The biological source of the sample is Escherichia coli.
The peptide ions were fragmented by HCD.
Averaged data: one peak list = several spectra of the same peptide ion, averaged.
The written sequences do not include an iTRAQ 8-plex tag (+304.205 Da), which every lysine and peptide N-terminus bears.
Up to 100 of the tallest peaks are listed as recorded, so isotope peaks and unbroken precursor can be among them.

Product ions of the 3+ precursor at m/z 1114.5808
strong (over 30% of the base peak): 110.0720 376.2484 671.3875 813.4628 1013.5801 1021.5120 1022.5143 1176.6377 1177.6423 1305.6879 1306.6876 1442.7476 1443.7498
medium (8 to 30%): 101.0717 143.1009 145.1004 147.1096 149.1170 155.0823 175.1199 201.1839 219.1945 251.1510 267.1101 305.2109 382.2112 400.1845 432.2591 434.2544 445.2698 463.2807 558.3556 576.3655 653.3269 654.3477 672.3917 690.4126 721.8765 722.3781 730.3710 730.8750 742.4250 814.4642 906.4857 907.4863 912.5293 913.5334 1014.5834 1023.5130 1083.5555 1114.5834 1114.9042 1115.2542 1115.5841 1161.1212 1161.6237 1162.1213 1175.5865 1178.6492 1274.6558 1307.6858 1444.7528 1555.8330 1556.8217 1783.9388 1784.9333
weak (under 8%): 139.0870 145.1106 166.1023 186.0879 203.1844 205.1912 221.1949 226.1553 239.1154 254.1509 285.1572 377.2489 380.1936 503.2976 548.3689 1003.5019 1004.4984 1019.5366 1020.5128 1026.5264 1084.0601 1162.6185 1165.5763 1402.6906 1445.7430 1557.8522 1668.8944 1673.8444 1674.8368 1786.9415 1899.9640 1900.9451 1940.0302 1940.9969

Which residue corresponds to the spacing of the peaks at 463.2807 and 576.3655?
The gap is 113.0848, which matches leucine or isoleucine (L/I), residue mass 113.0841.

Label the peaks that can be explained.
175.12 -> y1, 432.26 -> y4, 503.30 -> y5, 671.39 -> y7, 742.43 -> y8, 813.46 -> y9, 912.53 -> y10, 1013.58 -> y11, 1176.64 -> y12, 1305.69 -> y13, 1442.75 -> y14, 721.88 -> y14^2+, 1555.83 -> y15, 1668.89 -> y16, 1783.94 -> y17, 1940.03 -> y19, 1161.12 -> y23^2+, 376.25 -> b1, 463.28 -> b2, 576.37 -> b3, 690.41 -> b4, 906.49 -> b6, 1021.51 -> b7, 1175.59 -> b9, 1274.66 -> b10, 1673.84 -> b14, 1786.94 -> b15, 1083.56 -> b18^2+, 654.35 -> y7-NH3, 445.27 -> b2-H2O, 558.36 -> b3-H2O, 1003.50 -> b7-H2O, 548.37 -> a3, 1114.58 -> p^3+, 155.08 -> int. PG, 186.09 -> int. QG, 239.12 -> int. HE-CO, 251.15 -> int. IH, 254.15 -> int. PGV, 267.11 -> int. HE, 285.16 -> int. GVQ, 380.19 -> int. IHE, 382.21 -> int. PGVQ, 400.18 -> int. QGVD, 101.07 -> imm. Q, 110.07 -> imm. H, 305.21 -> intact tag, 377.25 -> b1 isotope, 672.39 -> y7 isotope, 722.38 -> y14^2+ isotope, 814.46 -> y9 isotope, 907.49 -> b6 isotope, 913.53 -> y10 isotope, 1004.50 -> b7-H2O isotope, 1014.58 -> y11 isotope, 1022.51 -> b7 isotope, 1023.51 -> b7 2nd isotope, 1084.06 -> b18^2+ isotope, 1114.90 -> p^3+ isotope, 1115.25 -> p^3+ 2nd isotope, 1115.58 -> p^3+ 3rd isotope, 1161.62 -> y23^2+ isotope, 1162.12 -> y23^2+ 2nd isotope, 1162.62 -> y23^2+ 3rd isotope, 1177.64 -> y12 isotope, 1178.65 -> y12 2nd isotope, 1306.69 -> y13 isotope, 1307.69 -> y13 2nd isotope, 1443.75 -> y14 isotope, 1444.75 -> y14 2nd isotope, 1445.74 -> y14 3rd isotope, 1556.82 -> y15 isotope, 1674.84 -> b14 isotope, 1784.93 -> y17 isotope

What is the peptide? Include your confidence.
ASINTDDPGVQGVDIIHEYTVAAPAAGLSR
Confidence in the match: 99%

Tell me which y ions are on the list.
y1, y4, y5, y7, y8, y9, y10, y11, y12, y13, y14, y15, y16, y17, y19 and y23.

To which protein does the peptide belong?
Adenosine deaminase (add, P22333), residues 273 to 302.

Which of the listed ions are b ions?
b1, b2, b3, b4, b6, b7, b9, b10, b14, b15 and b18.

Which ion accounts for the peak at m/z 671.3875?
The peak at m/z 671.3875 is y7: the last 7 residues (PAAGLSR), charge 1+.